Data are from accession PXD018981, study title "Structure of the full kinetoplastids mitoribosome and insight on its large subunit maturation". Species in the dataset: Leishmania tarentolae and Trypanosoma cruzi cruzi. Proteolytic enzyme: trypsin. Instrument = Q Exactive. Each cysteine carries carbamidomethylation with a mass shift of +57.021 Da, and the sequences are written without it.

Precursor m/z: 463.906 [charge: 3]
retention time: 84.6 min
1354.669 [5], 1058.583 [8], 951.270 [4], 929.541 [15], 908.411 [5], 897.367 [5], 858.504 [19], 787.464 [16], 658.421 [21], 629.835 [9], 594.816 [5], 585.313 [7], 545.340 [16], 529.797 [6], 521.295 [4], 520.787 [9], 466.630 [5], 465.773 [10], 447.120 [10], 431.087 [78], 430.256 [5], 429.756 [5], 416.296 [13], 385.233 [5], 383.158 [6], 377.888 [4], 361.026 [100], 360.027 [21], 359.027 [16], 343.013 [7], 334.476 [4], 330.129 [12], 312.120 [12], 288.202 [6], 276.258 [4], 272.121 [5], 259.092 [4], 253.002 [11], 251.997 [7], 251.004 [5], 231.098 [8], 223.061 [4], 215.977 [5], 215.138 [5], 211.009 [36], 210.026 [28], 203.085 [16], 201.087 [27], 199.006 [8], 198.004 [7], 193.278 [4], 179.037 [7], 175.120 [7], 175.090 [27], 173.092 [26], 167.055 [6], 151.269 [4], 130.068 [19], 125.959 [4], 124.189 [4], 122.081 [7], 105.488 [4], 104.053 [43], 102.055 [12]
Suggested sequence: MAEEAAELEKLR
Confidence: 99%
Modified residues: none; Chemical formula: C58H100N16O21S; Theoretical neutral mass: 1388.6970 Da; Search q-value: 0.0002; Order taken from the database: none
Fragment ions:
- 175.120: y1
- 288.202: y2
- 416.296: y3
- 545.340: y4
- 658.421: y5
- 787.464: y6
- 858.504: y7
- 429.756: y7^2
- 929.541: y8
- 1058.583: y9
- 529.797: y9^2
- 629.835: y11^2
- 203.085: b2
- 385.233: y6-18^2
- 520.787: y9-18^2
- 585.313: y10-18^2
- 175.090: a2
- 272.121: int EAA
- 312.120: int AEE-18
- 330.129: int AEE
- 102.055: immonium E
- 104.053: immonium M
- 430.256: y7^2 isotope